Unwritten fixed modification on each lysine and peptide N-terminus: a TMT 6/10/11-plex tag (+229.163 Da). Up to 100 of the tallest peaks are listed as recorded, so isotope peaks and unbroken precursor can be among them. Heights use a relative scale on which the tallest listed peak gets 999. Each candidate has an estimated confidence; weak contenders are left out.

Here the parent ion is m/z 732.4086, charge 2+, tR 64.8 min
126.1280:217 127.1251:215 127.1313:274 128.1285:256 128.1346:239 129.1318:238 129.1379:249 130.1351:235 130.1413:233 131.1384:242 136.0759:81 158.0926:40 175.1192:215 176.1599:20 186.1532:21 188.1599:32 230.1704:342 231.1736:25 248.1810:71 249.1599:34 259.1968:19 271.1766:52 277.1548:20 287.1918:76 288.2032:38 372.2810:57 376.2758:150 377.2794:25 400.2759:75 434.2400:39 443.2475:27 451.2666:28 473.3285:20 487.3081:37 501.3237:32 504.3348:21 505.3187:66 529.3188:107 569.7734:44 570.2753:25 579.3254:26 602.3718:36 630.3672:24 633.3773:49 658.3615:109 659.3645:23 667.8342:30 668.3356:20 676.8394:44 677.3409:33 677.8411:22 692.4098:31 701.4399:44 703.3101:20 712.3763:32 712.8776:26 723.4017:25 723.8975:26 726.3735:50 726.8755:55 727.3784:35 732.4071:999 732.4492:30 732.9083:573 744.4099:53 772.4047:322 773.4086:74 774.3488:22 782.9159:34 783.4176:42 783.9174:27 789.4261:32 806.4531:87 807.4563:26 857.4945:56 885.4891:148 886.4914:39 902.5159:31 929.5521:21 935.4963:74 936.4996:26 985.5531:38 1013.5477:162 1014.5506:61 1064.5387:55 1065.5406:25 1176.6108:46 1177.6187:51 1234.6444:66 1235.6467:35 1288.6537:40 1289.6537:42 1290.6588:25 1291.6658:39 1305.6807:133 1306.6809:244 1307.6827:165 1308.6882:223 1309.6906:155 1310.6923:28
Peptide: GLEENLQYLR
Probability correct: 0.99
Modifications: only the fixed ones | Calculated mass: 1462.7983 Da | Error: +3.0 ppm | Precursor neutral mass: 1462.803 Da | Order taken from the database: none
Peak annotations:
126.1280,reporter
127.1251,reporter
127.1313,reporter
128.1285,reporter
128.1346,reporter
129.1318,reporter
129.1379,reporter
130.1351,reporter
130.1413,reporter
131.1384,reporter
136.0759,Imm-Y
158.0926,y1-17
175.1192,y1
230.1704,tag ion
231.1736,tag ion 13C
249.1599,int(YL-28)
259.1968,a1
271.1766,y2-17
277.1548,int(YL)
287.1918,b1
288.2032,y2
372.2810,a2
400.2759,b2
434.2400,y3-17
451.2666,y3
501.3237,a3
529.3188,b3
579.3254,y4
630.3672,a4
658.3615,b4
659.3645,b4 13C
692.4098,y5
723.4017,precursor-18^2+
723.8975,precursor-17^2+
732.4071,precursor^2+
732.9083,precursor^2+ 13C
744.4099,a5
772.4047,b5
773.4086,b5 13C
789.4261,y6-17
806.4531,y6
807.4563,y6 13C
857.4945,a6
885.4891,b6
886.4914,b6 13C
935.4963,y7
936.4996,y7 13C
985.5531,a7
1013.5477,b7
1014.5506,b7 13C
1064.5387,y8
1065.5406,y8 13C
1176.6108,b8
1177.6187,y9

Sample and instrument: Sample organism: Drosophila melanogaster. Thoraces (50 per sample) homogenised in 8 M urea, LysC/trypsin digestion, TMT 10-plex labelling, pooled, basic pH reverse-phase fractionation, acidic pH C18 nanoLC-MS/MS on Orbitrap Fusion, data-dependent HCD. The sample: run type: fraction series; strain: w1118; material: thorax (skeletal muscle), male; mixed conditions: age 1 week and 8 weeks; fraction: 15. Protein cleavage by trypsin. Run on Orbitrap Fusion, fragmented with HCD.